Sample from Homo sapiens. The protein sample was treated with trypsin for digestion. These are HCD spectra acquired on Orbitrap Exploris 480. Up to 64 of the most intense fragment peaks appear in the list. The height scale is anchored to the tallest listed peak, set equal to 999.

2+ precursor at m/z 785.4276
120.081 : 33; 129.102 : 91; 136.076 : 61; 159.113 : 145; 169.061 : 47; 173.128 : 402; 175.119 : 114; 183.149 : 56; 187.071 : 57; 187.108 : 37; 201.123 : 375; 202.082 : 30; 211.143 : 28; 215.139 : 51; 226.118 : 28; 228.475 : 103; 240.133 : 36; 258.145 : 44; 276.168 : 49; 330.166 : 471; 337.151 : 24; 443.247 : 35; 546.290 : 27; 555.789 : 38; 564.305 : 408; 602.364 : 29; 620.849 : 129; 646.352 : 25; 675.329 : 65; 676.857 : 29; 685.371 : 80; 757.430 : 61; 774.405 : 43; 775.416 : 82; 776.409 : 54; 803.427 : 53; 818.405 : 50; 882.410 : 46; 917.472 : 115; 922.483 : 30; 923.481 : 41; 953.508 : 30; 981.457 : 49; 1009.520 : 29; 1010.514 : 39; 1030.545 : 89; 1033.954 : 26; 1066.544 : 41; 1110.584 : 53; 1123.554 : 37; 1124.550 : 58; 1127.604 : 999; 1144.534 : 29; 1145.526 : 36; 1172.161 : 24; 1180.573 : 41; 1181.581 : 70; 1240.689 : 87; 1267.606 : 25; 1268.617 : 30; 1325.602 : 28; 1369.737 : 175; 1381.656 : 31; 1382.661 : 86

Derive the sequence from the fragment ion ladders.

For the precursor at m/z 785.4276 in charge state 2+, the neutral mass is 1568.841 Da.

y series | from C-terminus | start H2O + H+ (19.018):
y1 175.119: +156.101 = R
y(n) 546.290: +371.171 = a gap of unknown composition
y(n) 675.329: +129.039 = E
y(n) 803.427: +128.098 = K
y(n) 917.472: +114.045 = N
y(n) 1030.545: +113.073 = L/I
y(n) 1127.604: +97.059 = P
y(n) 1240.689: +113.085 = L/I
y(n) 1369.737: +129.048 = E
Mass difference, last y ion to MH+: 200.11 = perhaps L/I + S, or T + V (order unknown)

With a proton (1.007) as the starting point, the b ladder from the N-terminus reads:
b2 201.123: +200.116 = perhaps L/I + S, or T + V (order unknown)
b3 330.166: +129.043 = E
b4 443.247: +113.081 = L/I

Sequence with mass gaps: [200.116 Da]ELPLNKE[371.171 Da]R. L is written for L/I.

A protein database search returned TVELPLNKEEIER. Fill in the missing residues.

- TV: calculated 200.116, observed 200.116
- EIE: calculated 371.169, observed 371.171
The whole peptide comes to 1568.841 Da, against 1568.841 measured.

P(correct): 0.99
Identified fragments:
173.128 a2
175.119 y1
183.149 internal LP-CO
201.123 b2
211.143 internal LP
240.133 internal KE-H2O
258.145 internal KE
330.166 b3
443.247 b4
546.290 y4
555.789 y9-NH3++
564.305 y9++
620.849 y10++
675.329 y5
676.857 y11-NH3++
685.371 y11++
803.427 y6
917.472 y7
1030.545 y8
1110.584 y9-NH3
1127.604 y9
1240.689 y10
1369.737 y11